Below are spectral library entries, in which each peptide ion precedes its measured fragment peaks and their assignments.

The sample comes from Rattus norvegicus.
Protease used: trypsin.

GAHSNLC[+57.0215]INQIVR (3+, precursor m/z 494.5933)
107.967 <1.00>
110.072 <0.43> imm. H
116.017 <0.14>
120.081 <0.22>
129.102 <0.21>
133.043 <0.59> imm. C(cam)
136.075 <0.13>
158.964 <0.53>
175.119 <0.53> y1
243.109 <0.14> internal NQ
246.127 <0.13>
248.114 <0.13> b3-H2O
257.160 <0.13> y2-NH3
266.125 <0.23> b3
268.134 <0.13>
274.186 <0.24> y2
276.648 <0.24>
378.924 <0.12>
382.917 <0.07>
387.270 <0.20> y3
441.211 <0.13>
467.199 <0.14> b5
515.329 <0.18> y4
580.283 <0.21> b6
629.372 <0.48> y5
740.311 <0.18> b7
742.458 <0.20> y6
Posterior probability: 85%
Competing matches: GAHSNLC[+57.0215]INQLVR, probability 10%

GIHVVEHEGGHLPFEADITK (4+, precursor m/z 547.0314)
102.055 <0.05> imm. E
110.072 <1.00> imm. H
120.081 <0.18> imm. F
129.102 <0.15> y1-H2O
130.086 <0.11> y1-NH3
136.076 <0.04>
143.118 <0.27> a2
147.113 <0.20> y1
156.138 <0.05>
158.964 <0.08>
167.093 <0.06>
201.123 <0.05>
209.140 <0.12> internal HV-CO
217.133 <0.19> internal PF-CO
237.135 <0.08> internal HV
245.129 <0.10> internal PF
248.160 <0.14> y2
252.109 <0.05> internal GGH
290.161 <0.10> b3-H2O
308.171 <0.26> b3
318.822 <0.04>
319.156 <0.05>
361.244 <0.07> y3
374.169 <0.08> internal PFE
407.240 <0.08> b4
460.739 <0.08> y8++
463.182 <0.05> internal FEAD
476.271 <0.05> y4
477.731 <0.18>
491.727 <0.10>
560.235 <0.17> internal PFEAD
562.784 <0.18>
576.779 <0.10> b11++
635.349 <0.05> b6
676.350 <0.08> y6
718.325 <0.06>
823.420 <0.11> y7
845.386 <0.06>
920.473 <0.09> y8
1015.492 <0.05> b10
Posterior probability: 99%

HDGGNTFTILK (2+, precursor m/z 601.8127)
101.017 <0.04>
101.071 <0.06>
102.055 <0.06>
107.967 <0.05>
110.072 <1.00> imm. H
120.081 <0.30> imm. F
129.103 <0.38> y1-H2O
130.086 <0.21> y1-NH3
136.076 <0.06>
138.066 <0.05>
147.113 <0.34> y1
158.964 <0.30>
175.119 <0.02>
181.109 <0.08>
214.101 <0.16>
215.139 <0.04> internal TI
242.096 <0.09>
253.093 <0.31> b2
258.145 <0.04>
260.197 <0.16> y2
292.104 <0.05> b3-H2O
397.664 <0.04>
398.157 <0.05>
406.670 <0.06> b8-H2O++
415.674 <0.08> b8++
481.180 <0.09> b5
506.724 <0.02>
564.216 <0.06> b6-H2O
582.227 <0.13> b6
729.296 <0.07> b7
794.321 <0.05>
812.332 <0.16> b8-H2O
830.343 <0.10> b8
943.424 <0.05> b9
Posterior probability: 99%

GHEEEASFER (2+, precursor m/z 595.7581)
102.055 <0.06> imm. E
107.967 <0.14>
110.072 <0.17> imm. H
120.081 <0.09> imm. F
122.072 <0.40>
129.102 <0.19>
149.045 <0.07>
150.066 <0.22>
158.964 <0.11>
167.055 <0.18>
167.093 <1.00> a2
175.119 <0.27> y1
221.084 <0.06>
239.095 <0.34>
240.095 <0.11>
240.134 <0.13>
241.092 <0.17>
268.978 <0.08>
279.109 <0.13>
285.010 <0.53>
287.006 <0.43>
296.135 <0.15> a3
299.062 <0.26>
301.059 <0.19>
303.020 <0.08>
305.018 <0.09>
324.131 <0.13> b3
335.208 <0.07>
346.974 <0.06>
355.070 <0.33>
357.067 <0.45>
419.995 <0.06>
420.992 <0.14>
573.247 <0.13>
609.299 <0.09> y5
738.343 <0.08> y6
822.339 <0.07>
867.384 <0.22> y7
935.425 <0.07>
996.426 <0.28> y8
Posterior probability: 99%